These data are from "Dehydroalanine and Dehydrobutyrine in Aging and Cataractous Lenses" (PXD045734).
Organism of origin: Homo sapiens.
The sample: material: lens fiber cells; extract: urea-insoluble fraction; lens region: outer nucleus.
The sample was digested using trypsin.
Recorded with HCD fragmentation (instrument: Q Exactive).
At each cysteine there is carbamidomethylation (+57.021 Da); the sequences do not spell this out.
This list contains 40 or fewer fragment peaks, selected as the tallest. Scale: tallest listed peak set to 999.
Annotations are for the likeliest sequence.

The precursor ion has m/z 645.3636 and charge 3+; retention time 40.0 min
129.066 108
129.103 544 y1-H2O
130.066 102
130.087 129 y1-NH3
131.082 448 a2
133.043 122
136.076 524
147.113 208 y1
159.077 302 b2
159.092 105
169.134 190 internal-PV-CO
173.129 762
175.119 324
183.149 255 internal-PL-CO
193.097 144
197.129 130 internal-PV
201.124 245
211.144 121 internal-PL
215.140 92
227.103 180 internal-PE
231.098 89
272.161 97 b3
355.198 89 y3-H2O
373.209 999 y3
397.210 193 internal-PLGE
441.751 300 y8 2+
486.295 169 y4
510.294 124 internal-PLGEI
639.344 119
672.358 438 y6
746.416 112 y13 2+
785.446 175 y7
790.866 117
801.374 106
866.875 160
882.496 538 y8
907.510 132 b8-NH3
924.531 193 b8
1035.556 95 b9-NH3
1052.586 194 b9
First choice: SALK[Carbamyl]RPVEQPLGEIPEK, probability 0.90
Modifications: carbamylation on K4; Molecular formula: C85H144N24O27; Calculated monoisotopic mass: 1933.0633 Da; Mass error: +2.9 ppm; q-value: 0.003; Protein match: Gap junction alpha-8 protein (GJA8, P48165); Protein positions: 234-250; Protein's organism: Homo sapiens; Neutral mass: 1933.069 Da